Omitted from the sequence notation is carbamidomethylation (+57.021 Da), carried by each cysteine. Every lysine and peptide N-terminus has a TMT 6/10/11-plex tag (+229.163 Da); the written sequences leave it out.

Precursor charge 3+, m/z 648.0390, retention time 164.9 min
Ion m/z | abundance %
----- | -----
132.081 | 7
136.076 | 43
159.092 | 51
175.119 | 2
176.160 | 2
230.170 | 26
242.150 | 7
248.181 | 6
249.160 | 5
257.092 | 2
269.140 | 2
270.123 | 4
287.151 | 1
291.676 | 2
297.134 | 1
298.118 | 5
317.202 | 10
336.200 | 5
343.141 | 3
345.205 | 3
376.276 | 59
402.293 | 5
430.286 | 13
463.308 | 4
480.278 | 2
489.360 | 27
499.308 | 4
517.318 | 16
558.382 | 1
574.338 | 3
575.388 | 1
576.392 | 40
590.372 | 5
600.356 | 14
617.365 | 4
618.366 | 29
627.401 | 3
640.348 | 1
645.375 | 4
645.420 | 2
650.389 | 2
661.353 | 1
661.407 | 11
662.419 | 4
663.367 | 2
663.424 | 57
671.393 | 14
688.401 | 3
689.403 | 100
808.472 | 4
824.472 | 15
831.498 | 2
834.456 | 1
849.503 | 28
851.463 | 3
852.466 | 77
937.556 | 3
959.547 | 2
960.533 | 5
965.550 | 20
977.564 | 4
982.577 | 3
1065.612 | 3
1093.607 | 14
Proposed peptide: SISTAYLQWSSLK (99%)
PTMs: only the fixed ones; Chemical formula: C84[13C]8H146N18[15N]2O25; Mass error: -1.3 ppm; Matched intensity: 89%; Cleavages seen: 12 of 12; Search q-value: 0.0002; Residues the ladder does not order: none
Ion assignments:
* 376.276 = y(1)
* 489.360 = y(2)
* 576.392 = y(3)
* 663.424 = y(4)
* 849.503 = y(5)
* 977.564 = y(6)
* 317.202 = b(1)
* 430.286 = b(2)
* 517.318 = b(3)
* 618.366 = b(4)
* 689.403 = b(5)
* 852.466 = b(6)
* 965.550 = b(7)
* 1093.607 = b(8)
* 558.382 = y(3)-H2O
* 645.420 = y(4)-H2O
* 831.498 = y(5)-H2O
* 959.547 = y(6)-H2O
* 960.533 = y(6)-NH3
* 480.278 = y(6)-H2O^2
* 499.308 = b(3)-H2O
* 600.356 = b(4)-H2O
* 671.393 = b(5)-H2O
* 834.456 = b(6)-H2O
* 402.293 = a(2)
* 590.372 = a(4)
* 661.407 = a(5)
* 824.472 = a(6)
* 937.556 = a(7)
* 1065.612 = a(8)
* 242.150 = int(LQ)
* 136.076 = imm. Y
* 159.092 = imm. W
* 230.170 = cleaved tag

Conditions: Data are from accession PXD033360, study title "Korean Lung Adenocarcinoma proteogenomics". The sample was obtained from Homo sapiens. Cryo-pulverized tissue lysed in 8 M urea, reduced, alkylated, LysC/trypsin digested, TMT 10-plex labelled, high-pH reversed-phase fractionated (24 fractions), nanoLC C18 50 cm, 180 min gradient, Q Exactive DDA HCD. The sample: material: lung tissue; clinical group: never-smoker lung adenocarcinoma without EGFR or ALK alteration; extract: tryptic peptides, high-pH reversed-phase fraction, global proteome; fraction: 1. Proteins were proteolysed with trypsin. The measurements used Q Exactive as the mass spectrometer and HCD for fragmentation.